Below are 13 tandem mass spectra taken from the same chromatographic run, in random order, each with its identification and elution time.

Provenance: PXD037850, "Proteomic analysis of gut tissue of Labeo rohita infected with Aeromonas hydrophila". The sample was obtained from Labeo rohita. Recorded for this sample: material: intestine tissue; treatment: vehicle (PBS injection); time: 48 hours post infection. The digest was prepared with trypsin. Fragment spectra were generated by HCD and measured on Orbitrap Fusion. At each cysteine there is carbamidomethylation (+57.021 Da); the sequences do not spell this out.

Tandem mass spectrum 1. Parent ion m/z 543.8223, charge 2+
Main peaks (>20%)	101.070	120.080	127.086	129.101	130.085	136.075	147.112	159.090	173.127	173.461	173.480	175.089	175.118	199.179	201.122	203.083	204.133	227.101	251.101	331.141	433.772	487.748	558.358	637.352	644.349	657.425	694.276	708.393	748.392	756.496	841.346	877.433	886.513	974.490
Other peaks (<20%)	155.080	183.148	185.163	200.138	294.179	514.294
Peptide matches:
- AMQVVGALIGK (near certain)
Matched peaks: 657.425 y7; 129.101 y1-18; 558.358 y6; 756.496 y8; 147.112 y1; 331.141 b3; 175.089 a2; 204.133 y2; 101.070 imm. Q; 203.083 b2; 130.085 y1-17
RT (min): 63.5

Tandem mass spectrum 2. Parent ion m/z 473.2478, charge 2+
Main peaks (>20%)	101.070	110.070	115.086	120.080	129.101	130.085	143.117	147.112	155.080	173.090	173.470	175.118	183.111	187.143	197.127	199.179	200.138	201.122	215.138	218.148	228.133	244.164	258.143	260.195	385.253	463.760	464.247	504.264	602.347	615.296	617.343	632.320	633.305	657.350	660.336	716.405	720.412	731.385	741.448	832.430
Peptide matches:
- EALQDEIK (near certain)
Matched peaks: 129.101 y1-18; 147.112 y1; 504.264 y4; 130.085 y1-17; 615.296 y5-17; 632.320 y5; 260.195 y2; 173.090 a2; 464.247 precursor-18^2; 101.070 imm. Q
RT (min): 39.3

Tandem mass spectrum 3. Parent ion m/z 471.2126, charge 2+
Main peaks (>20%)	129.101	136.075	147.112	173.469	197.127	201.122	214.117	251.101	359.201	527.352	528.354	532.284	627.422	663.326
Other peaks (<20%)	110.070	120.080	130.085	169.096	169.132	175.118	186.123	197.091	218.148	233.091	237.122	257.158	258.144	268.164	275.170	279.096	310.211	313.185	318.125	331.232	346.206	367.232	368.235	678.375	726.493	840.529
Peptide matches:
- DYMWAQK (near certain)
Matched peaks: 251.101 a2; 136.075 imm. Y; 129.101 y1-18; 663.326 y5; 532.284 y4; 147.112 y1; 346.206 y3; 279.096 b2; 258.144 y2-17; 275.170 y2; 130.085 y1-17; 257.158 y2-18
RT (min): 51.7

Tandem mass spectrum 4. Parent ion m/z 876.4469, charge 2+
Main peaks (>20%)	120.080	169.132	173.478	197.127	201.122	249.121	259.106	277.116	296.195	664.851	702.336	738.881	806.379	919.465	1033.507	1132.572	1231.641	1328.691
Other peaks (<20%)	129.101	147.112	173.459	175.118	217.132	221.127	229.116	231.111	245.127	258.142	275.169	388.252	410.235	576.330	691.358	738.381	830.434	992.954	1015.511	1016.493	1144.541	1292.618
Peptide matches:
- EFFPVVNLDDSTLQK (near certain)
Matched peaks: 277.116 b2; 249.121 a2; 120.080 imm. F; 1328.691 y12; 1132.572 y10; 169.132 internal-PV-28; 1033.507 y9; 197.127 internal-PV; 201.122 internal-LD-28; 664.851 y12^2; 806.379 y7; 259.106 b2-18; 919.465 y8; 1231.641 y11; 296.195 internal-PVV; 691.358 y6; 129.101 y1-18; 576.330 y5; 275.169 y2; 388.252 y3; 147.112 y1; 258.142 y2-17; 410.235 internal-PVVN; 229.116 internal-LD; 245.127 internal-FP; 217.132 internal-FP-28; 738.381 y13^2
RT (min): 87.2

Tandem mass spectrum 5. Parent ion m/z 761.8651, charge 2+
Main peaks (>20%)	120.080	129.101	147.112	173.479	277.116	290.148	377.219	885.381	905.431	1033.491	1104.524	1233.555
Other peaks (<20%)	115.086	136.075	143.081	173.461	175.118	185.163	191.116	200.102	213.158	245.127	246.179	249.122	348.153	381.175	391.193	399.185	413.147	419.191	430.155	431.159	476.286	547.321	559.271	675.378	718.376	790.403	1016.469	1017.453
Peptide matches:
- AAFEAQDDQAVMVK (near certain)
Matched peaks: 120.080 imm. F; 1104.524 y10; 277.116 internal-FE; 1033.491 y9; 377.219 y3; 905.431 y8; 129.101 y1-18; 290.148 b3; 147.112 y1; 348.153 internal-AFE; 249.122 internal-FE-28; 246.179 y2; 476.286 y4; 419.191 b4; 1016.469 y9-17; 430.155 internal-AQDD; 115.086 a2; 790.403 y7; 547.321 y5; 143.081 b2; 391.193 a4; 200.102 internal-AQ; 675.378 y6
RT (min): 51.7

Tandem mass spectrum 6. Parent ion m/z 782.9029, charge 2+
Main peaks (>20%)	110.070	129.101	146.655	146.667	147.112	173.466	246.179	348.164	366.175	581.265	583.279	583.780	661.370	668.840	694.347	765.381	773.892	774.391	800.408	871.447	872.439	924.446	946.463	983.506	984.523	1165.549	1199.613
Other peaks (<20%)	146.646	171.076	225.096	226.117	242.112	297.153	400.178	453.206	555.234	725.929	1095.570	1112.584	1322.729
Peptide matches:
- EVHSQLAPAQEEVK (near certain)
Matched peaks: 800.408 y7; 366.175 b3; 668.840 y12^2; 765.381 b7; 774.391 precursor-17^2; 871.447 y8; 1199.613 y11; 110.070 imm. H; 129.101 y1-18; 694.347 b6; 984.523 y9; 773.892 precursor-18^2; 348.164 b3-18; 147.112 y1; 246.179 y2; 581.265 b5; 453.206 b4; 555.234 internal-PAQEE; 225.096 internal-HS; 297.153 internal-PAQ; 1112.584 y10; 1095.570 y10-17
RT (min): 32.2

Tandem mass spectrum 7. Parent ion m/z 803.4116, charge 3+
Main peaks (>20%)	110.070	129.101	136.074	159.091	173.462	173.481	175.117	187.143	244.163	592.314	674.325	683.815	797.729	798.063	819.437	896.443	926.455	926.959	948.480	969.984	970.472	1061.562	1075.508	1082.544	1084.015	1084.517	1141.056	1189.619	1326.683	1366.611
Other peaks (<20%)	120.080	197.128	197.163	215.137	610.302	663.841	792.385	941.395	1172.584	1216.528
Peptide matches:
- KINNSPQNWHQLENIGNFVR (near certain)
Matched peaks: 926.959 y15^2 13C; 1061.562 y9; 1189.619 y10; 1084.517 y18^2 13C; 948.480 y8; 798.063 precursor-17^3 13C; 926.455 y15^2; 1084.015 y18^2; 175.117 y1; 1326.683 y11; 674.325 b11^2; 819.437 y7; 797.729 precursor-17^3; 592.314 y5; 110.070 imm. H; 1075.508 y18-17^2; 159.091 imm. W; 896.443 b8; 120.080 imm. F; 663.841 y11^2; 1172.584 y10-17; 610.302 b10^2
RT (min): 63.8

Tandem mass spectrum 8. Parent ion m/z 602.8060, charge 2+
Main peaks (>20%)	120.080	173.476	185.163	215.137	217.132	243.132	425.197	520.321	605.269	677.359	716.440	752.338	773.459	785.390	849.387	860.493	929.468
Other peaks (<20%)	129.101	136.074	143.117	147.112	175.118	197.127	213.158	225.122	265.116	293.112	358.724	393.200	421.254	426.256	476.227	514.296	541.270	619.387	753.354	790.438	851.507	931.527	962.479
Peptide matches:
- ELLPFEGM[Oxidation]PR (near certain)
Matched peaks: 849.387 y7; 243.132 b2; 425.197 y7^2; 215.137 a2; 785.390 y7-64; 752.338 y6; 120.080 imm. F; 605.269 y5; 225.122 b2-18; 476.227 y4; 175.118 y1; 393.200 y7-64^2; 962.479 y8; 541.270 y5-64
RT (min): 64.7

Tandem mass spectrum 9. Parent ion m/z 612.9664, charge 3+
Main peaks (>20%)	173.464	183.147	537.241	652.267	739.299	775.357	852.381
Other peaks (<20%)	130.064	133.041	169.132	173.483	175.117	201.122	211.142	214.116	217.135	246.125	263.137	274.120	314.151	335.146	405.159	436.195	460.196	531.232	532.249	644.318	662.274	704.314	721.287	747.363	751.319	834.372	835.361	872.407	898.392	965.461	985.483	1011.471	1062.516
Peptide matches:
- LMCLWAPILSDTTCR (near certain)
Matched peaks: 739.299 y6; 852.381 y7; 537.241 y4; 775.357 b6; 652.267 y5; 183.147 internal-PI-28; 405.159 b3; 1062.516 y9; 211.142 internal-PI; 217.135 a2; 531.232 internal-CLWA; 436.195 y3; 965.461 y8; 274.120 internal-CL; 872.407 b7; 721.287 y6-18; 460.196 internal-CLW; 133.041 imm. C(cam); 175.117 y1; 704.314 b5; 834.372 y7-18; 201.122 internal-LS; 246.125 internal-CL-28; 335.146 y2; 747.363 a6; 985.483 b8; 835.361 y7-17
RT (min): 94.8

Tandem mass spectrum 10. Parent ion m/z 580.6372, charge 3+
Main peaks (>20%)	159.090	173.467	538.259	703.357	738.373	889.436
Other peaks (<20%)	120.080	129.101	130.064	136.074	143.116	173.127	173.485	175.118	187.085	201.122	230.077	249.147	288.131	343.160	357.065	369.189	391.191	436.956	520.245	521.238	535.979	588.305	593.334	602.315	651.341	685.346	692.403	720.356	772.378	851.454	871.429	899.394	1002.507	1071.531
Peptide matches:
- KGTDVTTWISIFSER (near certain)
Matched peaks: 738.373 y6; 538.259 y4; 159.090 imm. W; 889.436 b8; 703.357 b7; 651.341 y5; 851.454 y7; 173.127 internal-VT-28; 391.191 y3; 175.118 y1; 120.080 imm. F; 685.346 b7-18; 1071.531 b10-18; 201.122 internal-VT; 288.131 internal-TW; 720.356 y6-18; 602.315 b6; 871.429 b8-18; 520.245 y4-18
RT (min): 87.7

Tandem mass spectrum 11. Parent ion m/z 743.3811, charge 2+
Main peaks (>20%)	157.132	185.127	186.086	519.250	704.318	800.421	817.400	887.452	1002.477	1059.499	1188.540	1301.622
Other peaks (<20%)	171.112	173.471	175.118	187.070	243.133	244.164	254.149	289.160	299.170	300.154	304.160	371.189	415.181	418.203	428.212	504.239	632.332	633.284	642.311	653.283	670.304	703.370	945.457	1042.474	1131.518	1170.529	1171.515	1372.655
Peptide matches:
- IALGEDSPAITENR (near certain)
Matched peaks: 1188.540 y11; 800.421 y7; 185.127 b2; 887.452 y8; 1002.477 y9; 519.250 y4; 1301.622 y12; 157.132 a2; 1131.518 y10; 175.118 y1; 289.160 y2; 632.332 y5; 415.181 internal-LGED; 300.154 internal-LGE; 703.370 y6; 1171.515 y11-17; 642.311 y12-18^2; 371.189 internal-ALGE; 418.203 y3; 1170.529 y11-18; 1372.655 y13; 171.112 internal-LG; 187.070 internal-GE
Looks chimeric with: ANLENQIAEAEER, charge 2, m/z 743.86; its peaks: 186.086 b2; 299.170 b3; 304.160 y2; 428.212 b4; 504.239 y4; 633.284 y5; 704.318 y6; 817.400 y7; 945.457 y8; 1059.499 y9
RT (min): 53.5

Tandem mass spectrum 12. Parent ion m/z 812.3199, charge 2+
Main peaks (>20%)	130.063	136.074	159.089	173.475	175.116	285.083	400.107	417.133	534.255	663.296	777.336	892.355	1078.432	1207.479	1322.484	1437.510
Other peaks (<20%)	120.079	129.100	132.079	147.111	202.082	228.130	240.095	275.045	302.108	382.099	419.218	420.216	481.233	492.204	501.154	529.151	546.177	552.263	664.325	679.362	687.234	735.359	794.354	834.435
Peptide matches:
- WDDEWDNENSSAR (near certain)
Matched peaks: 892.355 y8; 1078.432 y9; 159.089 imm. W; 777.336 y7; 534.255 y5; 663.296 y6; 175.116 y1; 417.133 b3; 1207.479 y10; 546.177 b4; 420.216 y4; 302.108 b2
RT (min): 54.0

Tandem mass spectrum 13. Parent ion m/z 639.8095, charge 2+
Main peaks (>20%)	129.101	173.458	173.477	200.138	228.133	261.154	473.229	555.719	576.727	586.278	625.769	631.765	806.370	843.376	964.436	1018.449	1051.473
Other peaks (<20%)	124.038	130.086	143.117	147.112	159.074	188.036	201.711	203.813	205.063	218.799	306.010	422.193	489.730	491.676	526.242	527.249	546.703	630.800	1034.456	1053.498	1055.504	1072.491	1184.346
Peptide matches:
- NISYGRDPDNK (near certain)
Matched peaks: 200.138 a2; 1051.473 y9; 806.370 b7; 473.229 y4; 261.154 y2; 129.101 y1-18; 228.133 b2; 1018.449 b9; 964.436 y8; 1034.456 y9-17; 630.800 precursor-18^2; 526.242 y9^2; 130.086 y1-17; 147.112 y1
RT (min): 22.0